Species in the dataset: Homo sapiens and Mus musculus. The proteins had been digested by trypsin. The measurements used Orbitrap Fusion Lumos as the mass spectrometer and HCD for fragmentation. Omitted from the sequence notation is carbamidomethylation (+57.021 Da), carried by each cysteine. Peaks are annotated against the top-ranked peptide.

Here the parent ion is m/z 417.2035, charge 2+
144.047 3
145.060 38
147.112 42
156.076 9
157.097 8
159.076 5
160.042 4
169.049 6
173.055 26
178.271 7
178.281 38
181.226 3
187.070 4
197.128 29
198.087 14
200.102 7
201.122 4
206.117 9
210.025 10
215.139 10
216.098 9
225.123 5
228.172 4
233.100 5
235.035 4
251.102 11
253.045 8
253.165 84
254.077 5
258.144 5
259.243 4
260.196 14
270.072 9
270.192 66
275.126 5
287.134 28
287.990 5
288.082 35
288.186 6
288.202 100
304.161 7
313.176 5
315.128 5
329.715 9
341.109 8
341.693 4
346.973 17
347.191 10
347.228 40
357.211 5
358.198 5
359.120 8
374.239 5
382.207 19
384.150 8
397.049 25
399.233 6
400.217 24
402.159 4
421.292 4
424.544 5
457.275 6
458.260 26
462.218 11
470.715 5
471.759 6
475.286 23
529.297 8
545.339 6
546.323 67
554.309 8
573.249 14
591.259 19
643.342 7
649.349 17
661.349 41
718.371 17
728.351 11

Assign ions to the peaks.
145.060 a2 | 147.112 y1 | 173.055 b2 | 260.196 y2 | 270.072 b3-H2O | 287.134 int AQS | 288.082 b3 | 315.128 int DAQ | 341.109 b4-H2O | 347.228 y3 | 359.120 b4 | 400.217 int AQSL | 402.159 int DAQS | 457.275 y4-H2O | 458.260 y4-NH3 | 475.286 y4 | 529.297 y5-NH3 | 546.323 y5 | 643.342 y6-H2O | 661.349 y6 | 718.371 y7

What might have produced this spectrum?
DGDAQSLK
Match probability: 99%
Other contenders: -

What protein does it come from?
Ubiquitin carboxyl-terminal hydrolase 15 (USP15, Q9Y4E8, Homo sapiens), residues 73 to 80; the same sequence is also encoded elsewhere (other genes: 1).

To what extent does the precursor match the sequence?
The error is -0.3 ppm relative to the theoretical m/z of 417.2036.

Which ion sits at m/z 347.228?
What appears at m/z 347.228 is y3, namely the last 3 residues (SLK), charge 1+.